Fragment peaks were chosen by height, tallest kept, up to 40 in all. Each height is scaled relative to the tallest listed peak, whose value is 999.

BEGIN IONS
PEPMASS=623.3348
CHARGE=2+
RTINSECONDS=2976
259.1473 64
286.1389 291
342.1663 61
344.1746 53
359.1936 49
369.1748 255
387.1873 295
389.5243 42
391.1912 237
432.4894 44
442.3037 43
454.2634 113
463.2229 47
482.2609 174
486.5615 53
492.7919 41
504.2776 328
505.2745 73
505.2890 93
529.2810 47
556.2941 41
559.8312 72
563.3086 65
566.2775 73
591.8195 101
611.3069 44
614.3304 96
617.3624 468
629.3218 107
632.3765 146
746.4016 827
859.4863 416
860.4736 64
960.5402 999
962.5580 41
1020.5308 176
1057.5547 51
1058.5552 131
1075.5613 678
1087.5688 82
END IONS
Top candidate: [+57.0215]-IDTIEIITDR [good, 85%] or another sequence or form [speculative, 15%]
Chemical formula: C53H92N14O20 | Calculated monoisotopic mass: 1244.6612 Da | Matched intensity: 76% | Bond coverage: 7 of 9 | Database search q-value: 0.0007 | From protein: Heterogeneous nuclear ribonucleoproteins A2/B1 (HNRNPA2B1, P22626) | Location: 138-147 | Organism: Homo sapiens
Fragment assignments:
- b2, 286.14
- a3, 359.19
- b3-H2O, 369.17
- b3, 387.19
- y3, 391.19
- b4-H2O, 482.26
- y4, 504.28
- y9-H2O++, 529.28
- b5-H2O, 611.31
- precursor-H2O++, 614.33
- y5, 617.36
- b5, 629.32
- y6, 746.40
- y7, 859.49
- y8, 960.54
- y9-H2O, 1057.55
- y9, 1075.56

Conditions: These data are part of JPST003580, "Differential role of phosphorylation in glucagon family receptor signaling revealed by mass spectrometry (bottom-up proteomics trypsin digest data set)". The sample was sourced from Homo sapiens. Sample details: strain: FreeStyle 293-F; material: cells; treatment: GIP (1-42); dose: 1 µM; time: 10 min. Proteins were digested with trypsin.